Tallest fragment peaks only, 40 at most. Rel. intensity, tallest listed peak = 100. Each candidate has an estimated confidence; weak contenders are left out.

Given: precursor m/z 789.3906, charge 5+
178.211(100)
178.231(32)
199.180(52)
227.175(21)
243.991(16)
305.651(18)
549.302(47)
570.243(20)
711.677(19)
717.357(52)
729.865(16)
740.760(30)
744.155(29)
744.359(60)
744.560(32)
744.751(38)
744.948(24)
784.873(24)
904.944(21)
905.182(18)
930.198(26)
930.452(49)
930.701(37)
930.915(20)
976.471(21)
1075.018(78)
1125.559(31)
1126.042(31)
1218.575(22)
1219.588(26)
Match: LLTGDC(cam)QK(gg)NIHLWTPTDGGSWHVDQRPFVGHTR 60% / anything else 40%
Observed mass: 3941.917 Da
Labelled peaks: 1075.018 is y19²⁺; 744.359 is y31⁵⁺+i; 199.180 is a2; 549.302 is y9²⁺; 744.560 is y31⁵⁺+2i; 744.155 is y31⁵⁺; 1218.575 is y21²⁺; 227.175 is b2

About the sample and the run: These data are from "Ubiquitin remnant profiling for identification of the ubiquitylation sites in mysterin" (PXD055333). The sample originates from Homo sapiens. Conditions of this sample: strain: HEK293T; material: cells; genotype: mysterin RING finger and RZ finger mutant (H4014N/H4509A) overexpression; extract: K-ε-GG ubiquitin remnant peptide enrichment. Proteins were subjected to digestion with trypsin. Peptides were fragmented with HCD and the spectra were recorded on Orbitrap Fusion Lumos.